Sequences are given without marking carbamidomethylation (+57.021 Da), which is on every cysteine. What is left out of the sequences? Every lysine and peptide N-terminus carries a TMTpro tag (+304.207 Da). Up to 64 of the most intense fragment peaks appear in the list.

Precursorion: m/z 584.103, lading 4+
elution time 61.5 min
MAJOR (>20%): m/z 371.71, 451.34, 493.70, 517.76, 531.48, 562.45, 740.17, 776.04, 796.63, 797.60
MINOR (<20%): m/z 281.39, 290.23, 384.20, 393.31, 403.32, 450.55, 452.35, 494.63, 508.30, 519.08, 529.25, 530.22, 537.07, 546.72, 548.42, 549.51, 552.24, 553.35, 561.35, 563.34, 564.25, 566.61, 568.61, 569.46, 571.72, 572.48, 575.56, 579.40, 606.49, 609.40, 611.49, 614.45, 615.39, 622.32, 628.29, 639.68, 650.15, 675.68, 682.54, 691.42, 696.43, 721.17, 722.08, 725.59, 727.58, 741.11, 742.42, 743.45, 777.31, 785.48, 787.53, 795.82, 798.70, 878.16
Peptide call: ILKEEQELYQK
Probability: 99%
PTMs: only the fixed ones
Molecular formula: C88[13C]21H180N18[15N]6O30
Theoretical neutral mass: 2332.3824 Da
Matched intensity: 43%
Bonds covered: 7 of 10
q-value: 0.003
Protein: Unconventional myosin-VI (MYO6, Q9UM54)
Residues: 488-498
Taxon: Homo sapiens
Measured neutral mass: 2332.383 Da
Stretches of unproven order: I1-L2, K3-E5
Annotation: y1 at 451.34 | y2 at 579.40 | y3 at 742.42 | y3(2+) at 371.71 | b2 at 531.48 | b5(2+) at 611.49 | b6(2+) at 675.68 | b7(2+) at 740.17 | b8(2+) at 796.63 | b9(2+) at 878.16 | y2-18 at 561.35 | y1 iso1 at 452.35 | y3 iso1 at 743.45

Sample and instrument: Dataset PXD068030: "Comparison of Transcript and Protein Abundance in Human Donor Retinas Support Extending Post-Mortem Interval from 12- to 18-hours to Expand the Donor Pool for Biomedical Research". Species of origin: Homo sapiens. The sample: material: retina (macular punch inferior to fovea); mixed in multiplex: post-mortem interval 12 h and 18 h, 7 donors; fraction: high pH fraction 31% acetonitrile. The digesting enzyme was trypsin. Acquisition: CID on Orbitrap Eclipse. The fragment scans are low resolution (about ±0.5 m/z).